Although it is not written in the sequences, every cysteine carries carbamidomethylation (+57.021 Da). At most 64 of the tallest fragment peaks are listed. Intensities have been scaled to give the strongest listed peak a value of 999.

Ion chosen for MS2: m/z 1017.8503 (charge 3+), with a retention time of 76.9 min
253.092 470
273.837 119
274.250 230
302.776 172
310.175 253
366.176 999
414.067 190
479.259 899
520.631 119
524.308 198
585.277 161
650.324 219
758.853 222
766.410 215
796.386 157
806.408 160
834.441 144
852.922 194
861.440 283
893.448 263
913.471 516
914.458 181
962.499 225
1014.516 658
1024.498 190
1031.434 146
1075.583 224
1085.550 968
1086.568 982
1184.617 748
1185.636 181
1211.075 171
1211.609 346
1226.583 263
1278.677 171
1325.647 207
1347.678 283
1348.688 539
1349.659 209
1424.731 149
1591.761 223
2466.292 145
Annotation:
mz,ion
253.092,b2
310.175,y2
366.176,b3
479.259,b4
524.308,y4
766.410,y7
796.386,b15^2
852.922,b16^2
861.440,b8
913.471,y8
962.499,b9
1014.516,y9
1075.583,b10
1085.550,y10
1184.617,y11
1347.678,y12
1591.761,b15
Best match: DHLLPDGLTIDTEGNLYVATFNGATIYK
ID confidence: 99%
Theoretical neutral mass: 3050.5237 Da
Matched intensity: 56%
Backbone bonds with an ion: 15 of 27
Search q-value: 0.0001
Precursor neutral mass: 3050.529 Da
Order not shown by the fragments: D1-H2, P5-L8, D11-N15, N22-A24, T25-I26, Y27-K28

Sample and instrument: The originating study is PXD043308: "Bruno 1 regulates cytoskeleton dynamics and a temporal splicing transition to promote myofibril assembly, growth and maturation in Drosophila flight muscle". The sample analysed here came from Drosophila melanogaster. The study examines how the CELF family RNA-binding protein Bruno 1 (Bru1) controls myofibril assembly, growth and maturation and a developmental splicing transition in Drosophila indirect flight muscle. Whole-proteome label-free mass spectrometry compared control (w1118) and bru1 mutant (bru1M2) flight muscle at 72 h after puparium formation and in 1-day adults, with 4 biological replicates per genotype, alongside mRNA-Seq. The sample: material: flight muscle. Protease: trypsin. Acquisition: HCD on Q Exactive HF.